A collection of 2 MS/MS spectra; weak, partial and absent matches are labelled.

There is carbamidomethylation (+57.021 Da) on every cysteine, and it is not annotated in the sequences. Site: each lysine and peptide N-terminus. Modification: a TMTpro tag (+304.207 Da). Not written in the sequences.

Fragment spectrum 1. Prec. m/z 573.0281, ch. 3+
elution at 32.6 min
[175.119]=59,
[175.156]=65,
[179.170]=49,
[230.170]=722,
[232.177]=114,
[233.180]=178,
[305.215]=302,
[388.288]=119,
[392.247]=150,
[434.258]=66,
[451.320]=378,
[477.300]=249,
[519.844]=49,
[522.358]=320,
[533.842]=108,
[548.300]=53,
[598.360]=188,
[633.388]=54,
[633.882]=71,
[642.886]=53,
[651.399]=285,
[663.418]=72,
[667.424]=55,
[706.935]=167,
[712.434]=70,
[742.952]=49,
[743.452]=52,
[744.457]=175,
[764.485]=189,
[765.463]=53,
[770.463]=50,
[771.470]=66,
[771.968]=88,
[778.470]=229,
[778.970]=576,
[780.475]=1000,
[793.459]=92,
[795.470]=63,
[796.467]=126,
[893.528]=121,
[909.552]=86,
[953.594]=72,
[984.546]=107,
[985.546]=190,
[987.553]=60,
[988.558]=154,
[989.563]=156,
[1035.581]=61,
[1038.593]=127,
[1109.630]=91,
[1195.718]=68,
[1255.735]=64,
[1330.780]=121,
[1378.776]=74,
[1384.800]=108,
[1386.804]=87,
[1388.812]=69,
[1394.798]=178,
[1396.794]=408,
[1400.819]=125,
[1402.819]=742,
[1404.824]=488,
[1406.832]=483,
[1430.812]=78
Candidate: SKEIEAK
Est. probability: 50%
Lower-ranked matches: SKELEAK [50%]
Ion assignments under the best match:
mz,ion
451.320,y1
522.358,y2
651.399,y3
764.485,y4
893.528,y5
663.418,y6++
392.247,b1
953.594,b3
477.300,b3++
533.842,b4++
1195.718,b5
598.360,b5++
633.882,b6++
633.388,y3-H2O
305.215,whole tag

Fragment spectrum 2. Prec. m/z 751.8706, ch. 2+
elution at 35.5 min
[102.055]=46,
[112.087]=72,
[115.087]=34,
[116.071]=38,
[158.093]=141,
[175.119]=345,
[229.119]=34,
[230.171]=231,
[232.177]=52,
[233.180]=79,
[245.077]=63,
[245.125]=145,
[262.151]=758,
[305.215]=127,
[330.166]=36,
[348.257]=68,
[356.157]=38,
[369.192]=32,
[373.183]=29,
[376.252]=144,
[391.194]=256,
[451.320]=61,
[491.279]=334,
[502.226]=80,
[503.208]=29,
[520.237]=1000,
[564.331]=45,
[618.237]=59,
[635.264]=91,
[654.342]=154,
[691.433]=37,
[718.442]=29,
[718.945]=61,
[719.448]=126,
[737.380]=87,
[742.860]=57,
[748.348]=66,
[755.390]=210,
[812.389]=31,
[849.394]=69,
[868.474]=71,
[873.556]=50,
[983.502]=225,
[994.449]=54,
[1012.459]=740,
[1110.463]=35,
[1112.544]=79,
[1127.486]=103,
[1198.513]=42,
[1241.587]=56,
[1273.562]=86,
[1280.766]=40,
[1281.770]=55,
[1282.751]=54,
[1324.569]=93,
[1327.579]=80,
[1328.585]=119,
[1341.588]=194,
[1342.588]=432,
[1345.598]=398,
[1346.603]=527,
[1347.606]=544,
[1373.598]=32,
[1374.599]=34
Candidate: ADYTLDEESR
Est. probability: 50%
Lower-ranked matches: ADYTIDEESR [50%]
Ion assignments under the best match:
mz,ion
175.119,y1
262.151,y2
391.194,y3
520.237,y4
635.264,y5
748.348,y6
849.394,y7
1012.459,y8
1127.486,y9
376.252,b1
491.279,b2
654.342,b3
755.390,b4
868.474,b5
983.502,b6
1112.544,b7
1241.587,b8
158.093,y1-NH3
245.125,y2-NH3
373.183,y3-H2O
502.226,y4-H2O
503.208,y4-NH3
618.237,y5-NH3
994.449,y8-H2O
1110.463,y9-NH3
737.380,b4-H2O
348.257,a1
742.860,precursor-H2O++
229.119,internal LD
245.077,internal DE
330.166,internal TLD
102.055,imm E
112.087,imm R-NH3
305.215,whole tag

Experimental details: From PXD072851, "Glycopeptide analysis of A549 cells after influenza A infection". Cells lysed in strong lysis buffer, trypsin digestion, TMT labelling, glycopeptide enrichment with phenylboronic acid beads (glyco proteome), off-line pre-fractionation, nano-LC-MS/MS on Orbitrap (Q Exactive Plus / Exploris 480). Recorded for this sample: organism: Homo sapiens; influenza A virus; strain: A549; material: cells; fraction: F13. Protease: trypsin. Fragmented using HCD.